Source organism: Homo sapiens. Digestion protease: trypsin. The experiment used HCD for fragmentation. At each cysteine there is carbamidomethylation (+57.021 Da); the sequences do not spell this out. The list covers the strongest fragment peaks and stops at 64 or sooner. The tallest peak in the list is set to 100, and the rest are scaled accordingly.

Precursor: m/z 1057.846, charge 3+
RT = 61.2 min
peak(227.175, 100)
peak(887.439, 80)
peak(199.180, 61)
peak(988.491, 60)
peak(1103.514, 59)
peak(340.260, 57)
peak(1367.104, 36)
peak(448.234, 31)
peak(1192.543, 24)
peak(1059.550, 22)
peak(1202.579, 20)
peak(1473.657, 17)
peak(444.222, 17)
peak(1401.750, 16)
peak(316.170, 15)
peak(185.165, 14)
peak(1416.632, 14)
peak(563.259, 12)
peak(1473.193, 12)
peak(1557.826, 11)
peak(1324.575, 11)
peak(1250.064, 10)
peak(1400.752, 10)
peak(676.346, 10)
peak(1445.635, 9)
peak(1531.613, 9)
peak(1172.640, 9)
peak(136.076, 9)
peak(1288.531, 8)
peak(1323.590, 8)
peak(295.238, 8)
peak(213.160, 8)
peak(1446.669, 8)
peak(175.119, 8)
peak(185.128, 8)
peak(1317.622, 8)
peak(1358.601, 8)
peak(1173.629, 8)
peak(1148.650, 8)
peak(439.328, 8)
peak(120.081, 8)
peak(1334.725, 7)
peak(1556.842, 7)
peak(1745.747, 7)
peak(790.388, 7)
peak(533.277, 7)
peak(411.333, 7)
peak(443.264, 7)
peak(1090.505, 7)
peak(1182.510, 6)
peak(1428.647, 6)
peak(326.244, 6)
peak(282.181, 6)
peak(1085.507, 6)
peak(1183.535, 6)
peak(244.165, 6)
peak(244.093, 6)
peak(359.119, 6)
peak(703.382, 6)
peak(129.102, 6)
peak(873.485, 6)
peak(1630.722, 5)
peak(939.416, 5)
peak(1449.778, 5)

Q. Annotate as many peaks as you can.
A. 175.119 (y1 +R), 448.234 (y4 +AMA), 563.259 (y5 +D), 676.346 (y6 +L), 790.388 (y7 +N), 887.439 (y8 +P), 444.222 (y8^2+), 988.491 (y9 +T), 1103.514 (y10 +D), 1202.579 (y11 +V), 1317.622 (y12 +D), 1090.505 (y18^2+), 1192.543 (y20^2+ +GF), 1250.064 (y21^2+ +D), 1323.590 (y22^2+ +F), 1367.104 (y23^2+ +S), 1416.632 (y24^2+ +V), 1473.193 (y25^2+ +L), 227.175 (b2 +LL), 340.260 (b3 +L), 439.328 (b4 +V), 1148.650 (b10), 1334.725 (b11 +W), 1085.507 (y10-18), 1428.647 (y13-17), 1183.535 (y20-18^2+), 1358.601 (y23-17^2+), 199.180 (a2), 411.333 (a4), 185.165 (LV-28 internal), 213.160 (LV internal), 244.093 (DQ internal), 326.244 (LLV internal), 359.119 (DQD internal), 120.081 (immonium F), 136.076 (immonium Y)

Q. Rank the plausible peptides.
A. LLLVSFDGFRWNYDQDVDTPNLDAMAR 0.99

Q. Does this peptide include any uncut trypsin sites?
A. 1 skipped, after R10.